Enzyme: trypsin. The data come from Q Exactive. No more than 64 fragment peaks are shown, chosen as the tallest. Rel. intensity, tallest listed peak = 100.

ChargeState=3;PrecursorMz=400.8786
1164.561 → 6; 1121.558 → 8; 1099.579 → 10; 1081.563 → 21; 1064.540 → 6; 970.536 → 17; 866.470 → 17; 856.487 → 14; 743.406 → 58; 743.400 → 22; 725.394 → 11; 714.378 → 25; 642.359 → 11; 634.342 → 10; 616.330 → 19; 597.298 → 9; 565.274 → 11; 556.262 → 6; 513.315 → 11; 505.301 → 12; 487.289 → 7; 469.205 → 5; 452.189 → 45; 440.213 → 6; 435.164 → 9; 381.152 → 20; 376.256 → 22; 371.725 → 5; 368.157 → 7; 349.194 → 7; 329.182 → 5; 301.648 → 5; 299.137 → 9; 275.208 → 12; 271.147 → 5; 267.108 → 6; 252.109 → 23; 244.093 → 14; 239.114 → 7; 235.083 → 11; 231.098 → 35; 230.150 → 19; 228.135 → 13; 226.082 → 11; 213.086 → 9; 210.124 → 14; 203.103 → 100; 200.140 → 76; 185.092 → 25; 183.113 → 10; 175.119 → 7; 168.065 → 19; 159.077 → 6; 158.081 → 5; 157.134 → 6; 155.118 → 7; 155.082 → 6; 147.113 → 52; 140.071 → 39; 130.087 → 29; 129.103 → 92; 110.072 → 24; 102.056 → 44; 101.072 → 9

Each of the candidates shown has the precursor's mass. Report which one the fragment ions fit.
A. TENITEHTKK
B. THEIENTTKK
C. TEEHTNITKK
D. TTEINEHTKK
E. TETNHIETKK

Candidate A: TENITEHTKK. Matched b and y ions stand at 10 for A, 6 for B, 6 for C, 7 for D and 7 for E.

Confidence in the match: firm
Peak identities: 102.056 = immonium E, 110.072 = immonium H, 129.103 = y1-H2O, 130.087 = y1-NH3, 147.113 = y1, 203.103 = a2, 213.086 = b2-H2O, 231.098 = b2, 275.208 = y2, 329.182 = internal-NIT, 368.157 = internal-TEH, 376.256 = y3, 440.213 = b4-H2O, 469.205 = internal-TEHT, 513.315 = y4, 642.359 = y5, 725.394 = y6-H2O, 743.406 = y6, 856.487 = y7, 970.536 = y8, 1081.563 = y9-H2O, 1099.579 = y9